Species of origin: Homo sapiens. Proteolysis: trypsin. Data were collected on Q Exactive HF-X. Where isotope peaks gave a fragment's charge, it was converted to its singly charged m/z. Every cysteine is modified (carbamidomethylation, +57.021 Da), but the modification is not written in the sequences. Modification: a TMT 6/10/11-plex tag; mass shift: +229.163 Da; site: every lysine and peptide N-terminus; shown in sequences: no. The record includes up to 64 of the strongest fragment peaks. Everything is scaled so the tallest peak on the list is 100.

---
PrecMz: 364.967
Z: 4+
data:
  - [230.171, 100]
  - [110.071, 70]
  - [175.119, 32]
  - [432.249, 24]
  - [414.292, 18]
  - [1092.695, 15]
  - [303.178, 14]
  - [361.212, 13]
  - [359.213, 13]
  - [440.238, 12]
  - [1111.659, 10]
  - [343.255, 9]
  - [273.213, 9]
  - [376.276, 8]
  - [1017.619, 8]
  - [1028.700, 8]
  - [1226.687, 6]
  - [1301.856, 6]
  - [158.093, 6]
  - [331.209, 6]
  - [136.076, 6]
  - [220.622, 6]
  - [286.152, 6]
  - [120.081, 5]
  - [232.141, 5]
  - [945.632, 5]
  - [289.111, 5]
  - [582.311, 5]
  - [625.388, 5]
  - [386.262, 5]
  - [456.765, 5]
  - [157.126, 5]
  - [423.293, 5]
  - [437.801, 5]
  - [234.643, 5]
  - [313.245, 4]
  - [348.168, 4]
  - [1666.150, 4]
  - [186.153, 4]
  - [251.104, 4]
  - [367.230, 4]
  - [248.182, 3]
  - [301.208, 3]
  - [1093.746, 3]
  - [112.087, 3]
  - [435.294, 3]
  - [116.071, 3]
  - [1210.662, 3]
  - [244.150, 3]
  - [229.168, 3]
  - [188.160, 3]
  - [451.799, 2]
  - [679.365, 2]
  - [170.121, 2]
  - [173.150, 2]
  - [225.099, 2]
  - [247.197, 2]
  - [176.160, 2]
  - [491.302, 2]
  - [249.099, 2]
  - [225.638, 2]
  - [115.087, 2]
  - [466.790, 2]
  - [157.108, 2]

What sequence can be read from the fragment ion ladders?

The 4+ precursor ion, m/z 364.967, has neutral mass 1455.839 Da.

The y ladder begins at 19.018 (water plus a proton) and is read from the C-terminus:
y1 175.119: +156.101 = R
y2 303.178: +128.059 = Q
y3 440.238: +137.060 = H
From the end of the y ladder to the whole peptide (MH+): 1016.61 = a gap, not read here

In the b series, reading runs from the N-terminus and begins at a proton (1.007):
b1 361.212: +360.205 = M with the terminal +229.16
b2 432.249: +71.037 = A
b(n) 1017.619: +585.370 = a gap, not read here
Subtract the last b ion from the whole peptide (MH+, less water): 421.22 = a gap, not read here

From these steps alone: MA<gap 585.370>HQR.

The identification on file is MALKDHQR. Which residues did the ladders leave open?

585.370: LK[TMT6plex]D, 585.369 by calculation
Peptide mass: 1455.839 Da (calculated).

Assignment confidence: very high, 99%
Annotation: 175.119 is y1, 303.178 is y2, 440.238 is y3, 220.622 is y3 2+, 456.765 is y5 2+, 361.212 is b1, 432.249 is b2, 451.799 is b4 2+, 1017.619 is b5, 157.108 is y1-H2O, 158.093 is y1-NH3, 286.152 is y2-NH3, 110.071 is imm H, 112.087 is imm R-NH3, 230.171 is tag ion